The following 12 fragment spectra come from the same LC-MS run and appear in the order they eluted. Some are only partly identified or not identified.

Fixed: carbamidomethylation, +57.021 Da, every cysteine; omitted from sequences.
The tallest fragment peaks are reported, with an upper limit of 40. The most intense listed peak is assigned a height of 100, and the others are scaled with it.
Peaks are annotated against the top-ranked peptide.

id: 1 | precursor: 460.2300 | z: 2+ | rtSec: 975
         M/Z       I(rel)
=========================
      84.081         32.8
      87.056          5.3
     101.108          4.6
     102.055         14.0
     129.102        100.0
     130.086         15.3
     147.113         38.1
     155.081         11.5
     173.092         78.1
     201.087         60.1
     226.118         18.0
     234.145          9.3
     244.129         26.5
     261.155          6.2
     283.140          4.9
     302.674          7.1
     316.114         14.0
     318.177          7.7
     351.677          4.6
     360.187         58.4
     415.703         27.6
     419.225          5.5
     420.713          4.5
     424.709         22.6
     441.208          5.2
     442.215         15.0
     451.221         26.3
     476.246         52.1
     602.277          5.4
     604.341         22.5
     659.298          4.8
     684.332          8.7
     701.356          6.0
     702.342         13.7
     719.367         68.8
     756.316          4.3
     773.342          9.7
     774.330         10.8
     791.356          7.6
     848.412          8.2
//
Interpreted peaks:
| m/z | ion |
|---|---|
| 147.113 | y1 |
| 261.155 | y2 |
| 318.177 | y3 |
| 419.225 | y4 |
| 476.246 | y5 |
| 604.341 | y6 |
| 302.674 | y6²⁺ |
| 719.367 | y7 |
| 360.187 | y7²⁺ |
| 848.412 | y8 |
| 424.709 | y8²⁺ |
| 201.087 | b2 |
| 316.114 | b3 |
| 602.277 | b6 |
| 659.298 | b7 |
| 773.342 | b8 |
| 129.102 | y1-H2O |
| 130.086 | y1-NH3 |
| 244.129 | y2-NH3 |
| 701.356 | y7-H2O |
| 702.342 | y7-NH3 |
| 351.677 | y7-NH3²⁺ |
| 415.703 | y8-H2O²⁺ |
| 756.316 | b8-NH3 |
| 173.092 | a2 |
| 451.221 | p-H2O²⁺ |
| 84.081 | immonium K-NH3 |
| 87.056 | immonium N |
| 101.108 | immonium K |
| 102.055 | immonium E |
Peptide matches:
1. AEDKGTGNK [0.99]
Precursor mass error: +5.2 ppm; Precursor neutral mass: 918.445 Da

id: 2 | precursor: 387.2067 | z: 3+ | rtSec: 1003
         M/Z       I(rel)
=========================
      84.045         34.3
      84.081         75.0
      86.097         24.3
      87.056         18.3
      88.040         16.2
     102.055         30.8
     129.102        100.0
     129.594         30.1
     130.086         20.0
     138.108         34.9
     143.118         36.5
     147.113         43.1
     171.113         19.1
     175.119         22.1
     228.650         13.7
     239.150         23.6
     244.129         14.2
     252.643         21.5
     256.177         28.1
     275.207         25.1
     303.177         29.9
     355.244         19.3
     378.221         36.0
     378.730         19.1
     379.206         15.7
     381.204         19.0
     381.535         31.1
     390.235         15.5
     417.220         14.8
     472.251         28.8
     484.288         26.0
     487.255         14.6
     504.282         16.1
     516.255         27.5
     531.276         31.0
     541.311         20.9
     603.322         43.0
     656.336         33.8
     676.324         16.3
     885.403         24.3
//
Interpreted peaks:
| m/z | ion |
|---|---|
| 147.113 | y1 |
| 275.207 | y2 |
| 138.108 | y2²⁺ |
| 390.235 | y3 |
| 504.282 | y4 |
| 252.643 | y4²⁺ |
| 676.324 | y6 |
| 256.177 | b2 |
| 355.244 | b3 |
| 484.288 | b4 |
| 541.311 | b5 |
| 656.336 | b6 |
| 885.403 | b8 |
| 129.102 | y1-H2O |
| 130.086 | y1-NH3 |
| 129.594 | y2-NH3²⁺ |
| 487.255 | y4-NH3 |
| 244.129 | y4-NH3²⁺ |
| 239.150 | b2-NH3 |
| 381.204 | p-H2O³⁺ |
| 381.535 | p-NH3³⁺ |
| 84.045 | immonium E-H2O |
| 84.081 | immonium K-NH3 |
| 87.056 | immonium N |
| 88.040 | immonium D |
| 102.055 | immonium E |
Peptide matches:
1. VRVEGDNDKK [0.99]
Precursor mass error: -0.9 ppm; Precursor neutral mass: 1158.598 Da

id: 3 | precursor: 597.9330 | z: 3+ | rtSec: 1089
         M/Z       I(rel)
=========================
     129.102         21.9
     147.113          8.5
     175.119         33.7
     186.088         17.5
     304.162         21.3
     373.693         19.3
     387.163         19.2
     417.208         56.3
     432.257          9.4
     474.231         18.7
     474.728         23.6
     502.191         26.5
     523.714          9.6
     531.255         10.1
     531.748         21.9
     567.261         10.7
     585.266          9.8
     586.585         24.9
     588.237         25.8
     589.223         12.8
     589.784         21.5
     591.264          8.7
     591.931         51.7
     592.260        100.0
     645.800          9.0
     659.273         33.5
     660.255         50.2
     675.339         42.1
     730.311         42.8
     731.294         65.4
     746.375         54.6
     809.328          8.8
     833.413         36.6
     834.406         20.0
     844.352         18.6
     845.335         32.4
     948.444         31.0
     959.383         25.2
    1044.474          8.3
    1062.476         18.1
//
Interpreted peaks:
| m/z | ion |
|---|---|
| 175.119 | y1 |
| 304.162 | y2 |
| 432.257 | y3 |
| 675.339 | y5 |
| 746.375 | y6 |
| 373.693 | y6²⁺ |
| 833.413 | y7 |
| 417.208 | y7²⁺ |
| 948.444 | y8 |
| 474.728 | y8²⁺ |
| 1062.476 | y9 |
| 531.748 | y9²⁺ |
| 567.261 | y10²⁺ |
| 387.163 | b3 |
| 588.237 | b5 |
| 659.273 | b6 |
| 730.311 | b7 |
| 844.352 | b8 |
| 959.383 | b9 |
| 523.714 | b10²⁺ |
| 1044.474 | y9-H2O |
| 591.931 | p-H2O³⁺ |
| 592.260 | p-NH3³⁺ |
| 186.088 | internal AN |
Peptide matches:
1. RDDNSAANN(deam)SANEKER [0.65]
2. RDDN(deam)SAANNSANEKER [0.30]
Precursor neutral mass: 1790.777 Da

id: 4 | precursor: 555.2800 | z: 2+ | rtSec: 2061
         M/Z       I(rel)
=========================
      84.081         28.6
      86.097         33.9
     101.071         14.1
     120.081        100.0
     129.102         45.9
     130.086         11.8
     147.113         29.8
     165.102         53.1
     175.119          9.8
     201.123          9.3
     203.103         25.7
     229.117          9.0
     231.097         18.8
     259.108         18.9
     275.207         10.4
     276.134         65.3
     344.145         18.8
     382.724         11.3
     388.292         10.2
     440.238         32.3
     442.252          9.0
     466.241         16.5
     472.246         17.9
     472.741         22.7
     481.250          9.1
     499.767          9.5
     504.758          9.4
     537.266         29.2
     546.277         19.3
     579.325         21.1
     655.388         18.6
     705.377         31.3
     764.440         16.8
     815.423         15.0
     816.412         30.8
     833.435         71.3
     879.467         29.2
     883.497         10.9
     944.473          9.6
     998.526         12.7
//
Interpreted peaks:
| m/z | ion |
|---|---|
| 147.113 | y1 |
| 275.207 | y2 |
| 388.292 | y3 |
| 705.377 | y6 |
| 833.435 | y7 |
| 481.250 | y8²⁺ |
| 276.134 | b2 |
| 129.102 | y1-H2O |
| 130.086 | y1-NH3 |
| 815.423 | y7-H2O |
| 816.412 | y7-NH3 |
| 944.473 | y8-NH3 |
| 472.246 | y8-H2O²⁺ |
| 472.741 | y8-NH3²⁺ |
| 259.108 | b2-NH3 |
| 546.277 | p-NH3²⁺ |
| 201.123 | internal DL-CO |
| 229.117 | internal DL |
| 344.145 | internal DDL |
| 84.081 | immonium K-NH3 |
| 86.097 | immonium L/I |
| 101.071 | immonium Q |
| 120.081 | immonium F |
Peptide matches:
1. FQQSDDLKK with an M+1 precursor [0.90]
Precursor neutral mass: 1108.545 Da (M+1 peak)

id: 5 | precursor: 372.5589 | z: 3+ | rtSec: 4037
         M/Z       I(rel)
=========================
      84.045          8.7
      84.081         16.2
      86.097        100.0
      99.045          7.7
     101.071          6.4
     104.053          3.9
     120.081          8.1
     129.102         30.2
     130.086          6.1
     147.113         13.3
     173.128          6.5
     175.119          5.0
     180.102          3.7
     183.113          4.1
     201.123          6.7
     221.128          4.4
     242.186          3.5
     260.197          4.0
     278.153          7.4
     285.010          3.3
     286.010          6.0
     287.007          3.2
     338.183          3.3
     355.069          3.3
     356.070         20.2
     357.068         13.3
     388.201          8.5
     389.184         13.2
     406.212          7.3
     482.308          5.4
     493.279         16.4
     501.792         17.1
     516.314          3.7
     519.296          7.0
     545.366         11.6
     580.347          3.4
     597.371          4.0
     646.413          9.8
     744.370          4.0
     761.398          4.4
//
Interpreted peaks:
| m/z | ion |
|---|---|
| 147.113 | y1 |
| 278.153 | y2 |
| 406.212 | y3 |
| 519.296 | y4 |
| 761.398 | y6 |
| 501.792 | y8²⁺ |
| 242.186 | b2 |
| 597.371 | b5 |
| 129.102 | y1-H2O |
| 130.086 | y1-NH3 |
| 388.201 | y3-H2O |
| 389.184 | y3-NH3 |
| 744.370 | y6-NH3 |
| 493.279 | y8-NH3²⁺ |
| 580.347 | b5-NH3 |
| 84.045 | immonium Q-NH3 |
| 84.081 | immonium K-NH3 |
| 86.097 | immonium L/I |
| 101.071 | immonium Q |
| 104.053 | immonium M |
Peptide matches:
1. IKINQIQMK [0.99]
Precursor mass error: +1.4 ppm; Precursor neutral mass: 1114.655 Da

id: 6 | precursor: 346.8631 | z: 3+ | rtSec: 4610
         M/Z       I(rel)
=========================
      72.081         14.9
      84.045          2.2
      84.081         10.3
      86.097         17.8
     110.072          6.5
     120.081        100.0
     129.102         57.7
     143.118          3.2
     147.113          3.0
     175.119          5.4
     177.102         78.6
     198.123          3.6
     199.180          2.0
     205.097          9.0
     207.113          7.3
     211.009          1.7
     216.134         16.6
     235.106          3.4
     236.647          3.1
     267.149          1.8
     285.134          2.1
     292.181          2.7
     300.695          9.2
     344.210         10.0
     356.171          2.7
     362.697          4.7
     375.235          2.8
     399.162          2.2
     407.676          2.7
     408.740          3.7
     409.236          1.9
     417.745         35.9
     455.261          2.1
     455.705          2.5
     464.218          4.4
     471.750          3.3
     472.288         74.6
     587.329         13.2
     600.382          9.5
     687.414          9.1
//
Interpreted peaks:
| m/z | ion |
|---|---|
| 175.119 | y1 |
| 375.235 | y3 |
| 472.288 | y4 |
| 236.647 | y4²⁺ |
| 600.382 | y5 |
| 300.695 | y5²⁺ |
| 687.414 | y6 |
| 344.210 | y6²⁺ |
| 417.745 | y7²⁺ |
| 205.097 | b2 |
| 455.261 | y4-NH3 |
| 292.181 | y5-NH3²⁺ |
| 408.740 | y7-H2O²⁺ |
| 409.236 | y7-NH3²⁺ |
| 177.102 | a2 |
| 198.123 | internal SK-H2O |
| 207.113 | internal FS-CO |
| 216.134 | internal SK |
| 235.106 | internal FS |
| 84.081 | immonium K-NH3 |
| 86.097 | immonium L/I |
| 120.081 | immonium F |
Peptide matches:
1. GFFSKPSLR [0.99]
Precursor mass error: +1.6 ppm; Precursor neutral mass: 1037.567 Da

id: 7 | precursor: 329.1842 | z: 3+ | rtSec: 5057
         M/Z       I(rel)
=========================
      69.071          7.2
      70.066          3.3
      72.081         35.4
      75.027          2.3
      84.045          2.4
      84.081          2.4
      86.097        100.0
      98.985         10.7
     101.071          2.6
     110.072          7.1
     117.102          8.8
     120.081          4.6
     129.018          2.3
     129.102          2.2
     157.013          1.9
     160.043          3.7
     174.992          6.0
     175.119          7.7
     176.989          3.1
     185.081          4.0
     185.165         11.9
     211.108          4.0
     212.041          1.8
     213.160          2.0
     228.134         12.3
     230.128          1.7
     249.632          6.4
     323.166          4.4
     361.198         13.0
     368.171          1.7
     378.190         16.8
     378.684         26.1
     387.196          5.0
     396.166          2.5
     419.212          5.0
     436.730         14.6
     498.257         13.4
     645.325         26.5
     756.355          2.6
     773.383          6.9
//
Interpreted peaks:
| m/z | ion |
|---|---|
| 175.119 | y1 |
| 361.198 | y2 |
| 498.257 | y3 |
| 249.632 | y3²⁺ |
| 645.325 | y4 |
| 323.166 | y4²⁺ |
| 773.383 | y5 |
| 387.196 | y5²⁺ |
| 436.730 | y6²⁺ |
| 213.160 | b2 |
| 756.355 | y5-NH3 |
| 378.684 | y5-NH3²⁺ |
| 185.165 | a2 |
| 228.134 | internal VQ |
| 72.081 | immonium V |
| 84.045 | immonium Q-NH3 |
| 86.097 | immonium L/I |
| 101.071 | immonium Q |
| 110.072 | immonium H |
| 120.081 | immonium F |
Peptide matches:
1. IVQFHWR [0.99]
Precursor mass error: +1.4 ppm; Precursor neutral mass: 984.531 Da

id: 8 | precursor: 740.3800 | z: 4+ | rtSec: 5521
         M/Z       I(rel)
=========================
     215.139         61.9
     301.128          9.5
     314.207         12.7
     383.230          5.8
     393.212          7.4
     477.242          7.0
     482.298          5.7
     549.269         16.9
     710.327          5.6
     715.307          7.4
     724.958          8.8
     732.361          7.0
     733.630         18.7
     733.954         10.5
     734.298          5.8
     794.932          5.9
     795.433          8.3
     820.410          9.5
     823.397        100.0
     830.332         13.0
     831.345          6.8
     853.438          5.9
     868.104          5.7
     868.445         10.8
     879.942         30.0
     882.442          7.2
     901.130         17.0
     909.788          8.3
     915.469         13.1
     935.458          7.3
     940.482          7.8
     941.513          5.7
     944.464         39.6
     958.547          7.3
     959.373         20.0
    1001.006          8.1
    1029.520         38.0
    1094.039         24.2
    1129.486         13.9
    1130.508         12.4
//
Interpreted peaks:
| m/z | ion |
|---|---|
| 823.397 | y13²⁺ |
| 549.269 | y13³⁺ |
| 879.942 | y14²⁺ |
| 944.464 | y15²⁺ |
| 1001.006 | y16²⁺ |
| 1029.520 | y17²⁺ |
| 1094.039 | y18²⁺ |
| 820.410 | y20³⁺ |
| 853.438 | y21³⁺ |
| 882.442 | y22³⁺ |
| 915.469 | y23³⁺ |
| 215.139 | b2 |
| 314.207 | b3 |
| 935.458 | y15-H2O²⁺ |
| 383.230 | b4-H2O |
| 482.298 | b5-H2O |
Peptide matches:
1. TLVSVTK(carb)EGLELPEDEEEKKKQEEK [0.90]
Precursor mass error: -5.8 ppm; Precursor neutral mass: 2957.491 Da

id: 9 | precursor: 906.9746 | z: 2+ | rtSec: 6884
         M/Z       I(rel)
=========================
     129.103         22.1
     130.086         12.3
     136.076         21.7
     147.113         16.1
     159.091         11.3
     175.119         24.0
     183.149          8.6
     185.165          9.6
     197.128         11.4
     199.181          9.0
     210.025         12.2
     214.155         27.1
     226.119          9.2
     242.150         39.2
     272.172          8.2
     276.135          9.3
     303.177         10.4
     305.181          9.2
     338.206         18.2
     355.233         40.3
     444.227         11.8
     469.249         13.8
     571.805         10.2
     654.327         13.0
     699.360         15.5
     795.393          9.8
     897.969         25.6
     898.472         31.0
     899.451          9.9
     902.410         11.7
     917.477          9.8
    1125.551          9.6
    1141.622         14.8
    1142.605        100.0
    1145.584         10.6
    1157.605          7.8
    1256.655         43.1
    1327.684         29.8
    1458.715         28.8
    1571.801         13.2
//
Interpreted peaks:
| m/z | ion |
|---|---|
| 175.119 | y1 |
| 303.177 | y2 |
| 917.477 | y7 |
| 1142.605 | y9 |
| 571.805 | y9²⁺ |
| 1256.655 | y10 |
| 1327.684 | y11 |
| 1458.715 | y12 |
| 1571.801 | y13 |
| 242.150 | b2 |
| 355.233 | b3 |
| 338.206 | b3-NH3 |
| 469.249 | b4-NH3 |
| 654.327 | b6-NH3 |
| 214.155 | a2 |
| 897.969 | p-H2O²⁺ |
| 898.472 | p-NH3²⁺ |
| 226.119 | internal PQ |
Peptide matches:
1. QLIMANPQMQ(deam)QLIQR [0.50]
2. QLIMANPQMQQ(deam)LIQR [0.45]
Precursor neutral mass: 1811.935 Da

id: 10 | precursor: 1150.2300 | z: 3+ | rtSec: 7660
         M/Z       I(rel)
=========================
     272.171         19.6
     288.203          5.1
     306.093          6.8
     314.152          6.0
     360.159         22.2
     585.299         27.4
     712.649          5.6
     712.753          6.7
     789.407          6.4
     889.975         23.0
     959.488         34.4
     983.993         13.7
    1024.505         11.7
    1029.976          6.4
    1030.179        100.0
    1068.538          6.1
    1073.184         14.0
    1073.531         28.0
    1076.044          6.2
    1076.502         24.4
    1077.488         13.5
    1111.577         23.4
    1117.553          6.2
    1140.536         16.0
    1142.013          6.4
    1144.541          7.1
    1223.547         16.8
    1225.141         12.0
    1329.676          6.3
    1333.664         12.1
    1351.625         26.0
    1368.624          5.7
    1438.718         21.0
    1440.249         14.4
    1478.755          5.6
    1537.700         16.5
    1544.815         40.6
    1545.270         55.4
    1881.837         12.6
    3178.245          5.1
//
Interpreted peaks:
| m/z | ion |
|---|---|
| 272.171 | y2 |
| 585.299 | y5 |
| 1478.755 | y13 |
| 789.407 | y14²⁺ |
| 983.993 | y18²⁺ |
| 1076.044 | y20²⁺ |
| 1111.577 | y21²⁺ |
| 1225.141 | y23²⁺ |
| 1438.718 | y27²⁺ |
| 1030.179 | y29³⁺ |
| 1073.184 | y30³⁺ |
| 360.159 | b3 |
| 1368.624 | b13 |
Peptide matches:
1. VMEPDPNSENIAAISQSSVGSDLFVFKPSEPR with an M+1 precursor [0.70]
2. VMEPDPN(deam)SENIAAISQSSVGSDLFVFKPSEPR [0.10]
3. VMEPDPNSEN(deam)IAAISQSSVGSDLFVFKPSEPR [0.05]
Precursor neutral mass: 3447.668 Da (M+1 peak)

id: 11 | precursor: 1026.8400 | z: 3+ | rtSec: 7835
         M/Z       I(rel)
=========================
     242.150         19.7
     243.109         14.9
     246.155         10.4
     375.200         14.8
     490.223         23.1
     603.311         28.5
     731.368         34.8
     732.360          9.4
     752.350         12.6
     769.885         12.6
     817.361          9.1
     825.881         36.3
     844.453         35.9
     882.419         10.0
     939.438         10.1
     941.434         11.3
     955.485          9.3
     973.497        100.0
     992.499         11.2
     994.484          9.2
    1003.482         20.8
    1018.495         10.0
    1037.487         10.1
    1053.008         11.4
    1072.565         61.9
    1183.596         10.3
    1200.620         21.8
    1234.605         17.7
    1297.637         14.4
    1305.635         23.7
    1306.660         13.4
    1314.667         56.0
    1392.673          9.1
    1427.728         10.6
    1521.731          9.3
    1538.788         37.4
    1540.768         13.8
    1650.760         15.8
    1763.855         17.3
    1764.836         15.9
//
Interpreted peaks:
| m/z | ion |
|---|---|
| 246.155 | y2 |
| 375.200 | y3 |
| 490.223 | y4 |
| 603.311 | y5 |
| 731.368 | y6 |
| 844.453 | y7 |
| 973.497 | y8 |
| 1072.565 | y9 |
| 1200.620 | y10 |
| 1314.667 | y11 |
| 1427.728 | y12 |
| 242.150 | b2 |
| 992.499 | b8 |
| 1234.605 | b10 |
| 1305.635 | b11 |
| 1392.673 | b12 |
| 1521.731 | b13 |
| 1650.760 | b14 |
| 825.881 | b14²⁺ |
| 1763.855 | b15 |
| 882.419 | b15²⁺ |
| 939.438 | b16²⁺ |
| 1003.482 | b17²⁺ |
| 1053.008 | b18²⁺ |
| 955.485 | y8-H2O |
| 1183.596 | y10-NH3 |
| 1297.637 | y11-NH3 |
| 1538.788 | y13-H2O |
| 769.885 | y13-H2O²⁺ |
| 752.350 | b13-H2O²⁺ |
| 817.361 | b14-NH3²⁺ |
| 994.484 | b17-H2O²⁺ |
| 243.109 | internal NQ |
Peptide matches:
1. IQEELEHLNQASEEINQVELQLDEAR with an M+1 precursor [0.90]
Precursor neutral mass: 3077.498 Da (M+1 peak)

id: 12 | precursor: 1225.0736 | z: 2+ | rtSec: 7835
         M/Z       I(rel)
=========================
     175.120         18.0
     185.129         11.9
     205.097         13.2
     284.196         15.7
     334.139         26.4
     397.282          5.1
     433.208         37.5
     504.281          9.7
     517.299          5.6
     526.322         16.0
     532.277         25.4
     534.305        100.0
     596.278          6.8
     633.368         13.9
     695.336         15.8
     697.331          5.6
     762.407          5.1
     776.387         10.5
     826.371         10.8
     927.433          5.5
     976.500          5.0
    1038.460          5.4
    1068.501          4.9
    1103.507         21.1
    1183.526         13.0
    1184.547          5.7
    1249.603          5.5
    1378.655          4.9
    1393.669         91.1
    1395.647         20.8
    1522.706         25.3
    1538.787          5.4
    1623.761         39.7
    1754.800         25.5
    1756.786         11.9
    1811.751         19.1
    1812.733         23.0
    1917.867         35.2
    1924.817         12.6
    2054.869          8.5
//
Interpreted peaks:
| m/z | ion |
|---|---|
| 517.299 | y4 |
| 776.387 | y6 |
| 1068.501 | y8 |
| 1183.526 | y9 |
| 1393.669 | y11 |
| 697.331 | y11²⁺ |
| 1522.706 | y12 |
| 1623.761 | y13 |
| 1754.800 | y14 |
| 1917.867 | y15 |
| 205.097 | b2 |
| 334.139 | b3 |
| 433.208 | b4 |
| 532.277 | b5 |
| 695.336 | b6 |
| 826.371 | b7 |
| 927.433 | b8 |
| 1038.460 | b9-H2O |
| 504.281 | a5 |
Peptide matches:
1. GFEVVYMTEPIDEYCVQ(deam)QLK [0.55]
2. GFEVVYMTEPIDEYCVQQ(deam)LK [0.45]
Precursor neutral mass: 2448.133 Da

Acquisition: Sample species: Homo sapiens. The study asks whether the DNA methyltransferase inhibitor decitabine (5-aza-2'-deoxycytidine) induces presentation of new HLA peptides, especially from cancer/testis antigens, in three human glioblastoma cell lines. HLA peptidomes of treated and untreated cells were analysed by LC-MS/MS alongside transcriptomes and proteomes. Sample conditions: material: glioblastoma cell line cells. The data were collected using HCD fragmentation.